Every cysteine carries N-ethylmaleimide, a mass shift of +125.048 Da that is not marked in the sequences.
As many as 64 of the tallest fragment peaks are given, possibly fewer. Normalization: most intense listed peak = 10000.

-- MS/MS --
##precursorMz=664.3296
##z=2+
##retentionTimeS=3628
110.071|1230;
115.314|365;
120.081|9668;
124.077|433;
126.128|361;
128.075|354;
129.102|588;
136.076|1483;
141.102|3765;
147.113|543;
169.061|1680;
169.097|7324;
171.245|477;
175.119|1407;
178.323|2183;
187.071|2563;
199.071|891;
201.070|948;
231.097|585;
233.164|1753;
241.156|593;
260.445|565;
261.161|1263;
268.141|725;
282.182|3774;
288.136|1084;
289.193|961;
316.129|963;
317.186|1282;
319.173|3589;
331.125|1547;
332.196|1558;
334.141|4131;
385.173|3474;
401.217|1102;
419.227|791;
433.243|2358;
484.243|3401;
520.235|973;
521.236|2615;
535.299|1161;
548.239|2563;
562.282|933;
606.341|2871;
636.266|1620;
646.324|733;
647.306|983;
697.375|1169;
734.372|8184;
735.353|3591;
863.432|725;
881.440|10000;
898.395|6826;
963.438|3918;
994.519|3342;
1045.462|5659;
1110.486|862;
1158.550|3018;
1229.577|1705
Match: EGFLFATETGQK [confident]
Mods: none
Formula: C60H90N14O20
Bond coverage: 8 of 11
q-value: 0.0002
Residues the ladder does not order: E1-G2, A6-T7, G10-Q11
Annotated peaks: 120.081 imm. F, 129.102 y(1)-H2O+, 147.113 y(1)+, 169.061 b(2)-H2O+, 187.071 b(2)+, 316.129 b(3)-H2O+, 332.196 y(3)+, 334.141 b(3)+, 433.243 y(4)+, 562.282 y(5)+, 647.306 b(6)-H2O+, 734.372 y(7)+, 863.432 y(8)-H2O+, 881.440 y(8)+, 994.519 y(9)+

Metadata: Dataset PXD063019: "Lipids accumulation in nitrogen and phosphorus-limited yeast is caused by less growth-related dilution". The study's record names Yarrowia lipolytica and Rhodotorula toruloides. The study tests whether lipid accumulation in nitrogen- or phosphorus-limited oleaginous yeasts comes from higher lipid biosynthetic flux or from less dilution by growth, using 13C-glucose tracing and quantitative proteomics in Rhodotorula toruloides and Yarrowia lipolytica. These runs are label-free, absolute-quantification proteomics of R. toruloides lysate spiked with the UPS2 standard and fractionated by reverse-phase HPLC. The digesting enzyme was trypsin. These are HCD spectra.